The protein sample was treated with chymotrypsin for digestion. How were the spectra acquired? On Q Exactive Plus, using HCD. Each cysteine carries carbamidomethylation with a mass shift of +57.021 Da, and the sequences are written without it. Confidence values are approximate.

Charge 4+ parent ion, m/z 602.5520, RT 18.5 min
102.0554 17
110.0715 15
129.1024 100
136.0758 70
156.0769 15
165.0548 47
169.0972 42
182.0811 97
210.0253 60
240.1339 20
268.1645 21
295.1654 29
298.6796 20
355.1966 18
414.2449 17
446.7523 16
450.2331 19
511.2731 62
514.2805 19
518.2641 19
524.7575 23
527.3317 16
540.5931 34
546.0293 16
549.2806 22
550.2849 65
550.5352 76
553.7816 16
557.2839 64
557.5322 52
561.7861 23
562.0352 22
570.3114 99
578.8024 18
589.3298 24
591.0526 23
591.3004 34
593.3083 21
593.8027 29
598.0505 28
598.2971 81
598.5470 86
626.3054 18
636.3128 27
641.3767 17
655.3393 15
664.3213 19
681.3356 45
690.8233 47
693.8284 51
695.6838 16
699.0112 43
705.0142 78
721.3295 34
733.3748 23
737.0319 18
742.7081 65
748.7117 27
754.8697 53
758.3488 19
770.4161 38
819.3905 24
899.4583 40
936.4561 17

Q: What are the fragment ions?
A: {"imm. E": 102.06, "imm. Y": 136.08, "y1": 182.08, "y2": 295.17, "b3": 414.24, "y7^2": 446.75, "b7^2": 450.23, "y8^2": 511.27, "b8^2": 514.28, "b4": 527.33, "b9^2": 578.80, "precursor-18^4": 598.05, "precursor-17^4": 598.30, "precursor-17^4+i": 598.55, "y10^2": 626.31, "b10^2": 636.31, "b5": 641.38, "b16^3": 681.34, "y11^2": 690.82, "b11^2": 693.83, "b17^3": 705.01, "b18^3": 742.71, "y12^2": 754.87, "b12^2": 758.35, "b6": 770.42, "y13^2": 819.39, "b7": 899.46}

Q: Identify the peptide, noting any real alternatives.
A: RKEINEEKEDDEQNRKALY, secure, 99%

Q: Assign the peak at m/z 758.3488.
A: The ion at m/z 758.3488 is b12^2, corresponding to the first 12 residues (RKEINEEKEDDE), charge 2+.